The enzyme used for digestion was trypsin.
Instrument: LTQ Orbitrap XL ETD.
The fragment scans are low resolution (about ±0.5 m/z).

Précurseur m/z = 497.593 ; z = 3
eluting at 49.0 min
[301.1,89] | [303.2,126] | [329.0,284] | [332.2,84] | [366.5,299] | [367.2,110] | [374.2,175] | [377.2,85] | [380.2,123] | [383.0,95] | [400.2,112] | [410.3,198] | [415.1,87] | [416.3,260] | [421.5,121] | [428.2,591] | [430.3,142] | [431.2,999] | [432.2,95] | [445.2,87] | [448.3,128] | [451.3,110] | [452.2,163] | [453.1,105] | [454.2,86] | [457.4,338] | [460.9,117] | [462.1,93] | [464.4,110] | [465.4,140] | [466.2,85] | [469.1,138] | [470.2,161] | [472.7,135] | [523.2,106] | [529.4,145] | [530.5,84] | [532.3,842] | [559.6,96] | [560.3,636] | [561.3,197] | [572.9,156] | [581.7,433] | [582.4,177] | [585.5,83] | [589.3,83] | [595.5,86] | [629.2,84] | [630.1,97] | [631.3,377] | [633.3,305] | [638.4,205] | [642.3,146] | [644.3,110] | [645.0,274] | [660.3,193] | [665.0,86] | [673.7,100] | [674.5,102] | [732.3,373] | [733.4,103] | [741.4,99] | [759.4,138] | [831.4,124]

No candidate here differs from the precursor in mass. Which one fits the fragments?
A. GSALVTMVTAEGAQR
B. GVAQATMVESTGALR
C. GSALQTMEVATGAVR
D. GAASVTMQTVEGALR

GSALVTMVTAEGAQR, labeled A. Counting the matched b and y ions gives 18 for A, 5 for B, 5 for C and 2 for D.

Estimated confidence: 99%
Fragment ions:
  431.2 y4
  532.3 y10^2
  560.3 y5
  428.2 b5
  581.7 y11^2
  631.3 y6
  732.3 y7
  457.4 b10-H2O^2
  416.3 y8^2
  638.4 y12^2
  561.3 y5 13C
  660.3 b7
  374.2 y3
  759.4 b8
  303.2 y2
  831.4 y8
  380.2 b8^2
  733.4 y7 13C
  432.2 y4 13C